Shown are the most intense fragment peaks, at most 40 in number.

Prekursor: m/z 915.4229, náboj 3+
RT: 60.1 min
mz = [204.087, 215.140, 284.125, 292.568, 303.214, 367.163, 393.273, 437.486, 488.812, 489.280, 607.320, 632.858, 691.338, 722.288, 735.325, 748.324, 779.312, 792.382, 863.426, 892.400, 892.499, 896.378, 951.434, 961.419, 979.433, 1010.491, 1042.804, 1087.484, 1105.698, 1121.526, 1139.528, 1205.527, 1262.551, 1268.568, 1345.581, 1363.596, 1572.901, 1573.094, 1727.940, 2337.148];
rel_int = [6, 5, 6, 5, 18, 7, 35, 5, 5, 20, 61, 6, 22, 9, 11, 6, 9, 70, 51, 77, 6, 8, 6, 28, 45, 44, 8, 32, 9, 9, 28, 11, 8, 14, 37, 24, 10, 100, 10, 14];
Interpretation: (pyro)-QLC(cam)AEHGISPEGTLEEFATSDADRK (99%)
PTMs: cyclisation to pyroglutamate on the N-terminus and carbamidomethylation on C3
Molecular formula: C115H178N32O44S
Calculated mass: 2743.2395 Da
Matched intensity: 61%
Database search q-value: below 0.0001
Protein match: Tubulin gamma chain (A0A3Q0KEB3)
Residues: 6-30
Precursor neutral mass: 2743.247 Da
Residues the ladder does not order: Q1-H6, P10-E11, S20-D21, A22-D23, R24-K25
Fragment ions:
m/z 303.214: y2
m/z 489.280: y4
m/z 691.338: y6
m/z 792.382: y7
m/z 863.426: y8
m/z 1010.491: y9
m/z 1139.528: y10
m/z 1268.568: y11
m/z 722.288: b6
m/z 779.312: b7
m/z 892.400: b8
m/z 979.433: b9
m/z 1205.527: b11
m/z 1262.551: b12
m/z 1363.596: b13
m/z 1121.526: y10-H2O
m/z 961.419: b9-H2O
m/z 1345.581: b13-H2O
m/z 951.434: a9
m/z 215.140: internal TL
m/z 284.125: internal PEG

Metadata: The sample was taken from Schistosoma mansoni. Sample details: material: esophageal fragment; time: adult, 45 days after mouse infection. Protease for the digest: trypsin.